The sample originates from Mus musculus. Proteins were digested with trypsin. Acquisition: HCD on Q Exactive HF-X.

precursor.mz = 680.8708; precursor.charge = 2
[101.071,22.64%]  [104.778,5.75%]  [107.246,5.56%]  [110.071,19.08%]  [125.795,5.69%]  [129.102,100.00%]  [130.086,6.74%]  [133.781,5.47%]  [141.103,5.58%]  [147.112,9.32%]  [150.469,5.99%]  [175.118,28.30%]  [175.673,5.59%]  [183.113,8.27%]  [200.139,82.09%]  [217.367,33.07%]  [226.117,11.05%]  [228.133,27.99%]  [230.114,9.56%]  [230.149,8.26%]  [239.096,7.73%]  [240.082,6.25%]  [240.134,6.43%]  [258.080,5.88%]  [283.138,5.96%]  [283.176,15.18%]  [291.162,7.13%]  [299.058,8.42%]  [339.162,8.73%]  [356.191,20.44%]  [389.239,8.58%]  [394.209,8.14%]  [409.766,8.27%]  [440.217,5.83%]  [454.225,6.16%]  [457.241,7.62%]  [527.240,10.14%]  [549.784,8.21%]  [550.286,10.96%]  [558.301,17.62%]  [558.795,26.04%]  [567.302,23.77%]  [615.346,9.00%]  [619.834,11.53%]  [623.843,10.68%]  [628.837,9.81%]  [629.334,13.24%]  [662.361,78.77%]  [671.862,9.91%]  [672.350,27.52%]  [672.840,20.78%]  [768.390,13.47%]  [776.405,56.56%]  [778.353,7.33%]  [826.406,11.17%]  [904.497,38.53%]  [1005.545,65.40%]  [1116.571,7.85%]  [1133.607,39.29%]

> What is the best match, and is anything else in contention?
- NLQTKNPNYIR	0.99

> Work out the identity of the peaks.
175.118 → y1 +R
662.361 → y5
776.405 → y6 +N
904.497 → y7 +K
1005.545 → y8 +T
1133.607 → y9 +Q
567.302 → y9^2
623.843 → y10^2 +L
228.133 → b2 +NL
356.191 → b3 +Q
457.241 → b4 +T
1116.571 → y9-NH3
558.301 → y9-H2O^2
558.795 → y9-NH3^2
339.162 → b3-NH3
440.217 → b4-NH3
200.139 → a2
671.862 → p-H2O^2
672.350 → p-NH3^2
230.114 → int. QT
230.149 → int. TK
101.071 → Imm-Q

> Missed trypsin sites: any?
Yes, 1; the enzyme did not cut after K5.

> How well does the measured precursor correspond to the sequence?
Calculated m/z: 680.8702; error: +0.8 ppm.

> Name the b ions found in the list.
b2, b3 and b4.

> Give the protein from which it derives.
Unconventional myosin-Ib (Myo1b, P46735), residues 584 to 594.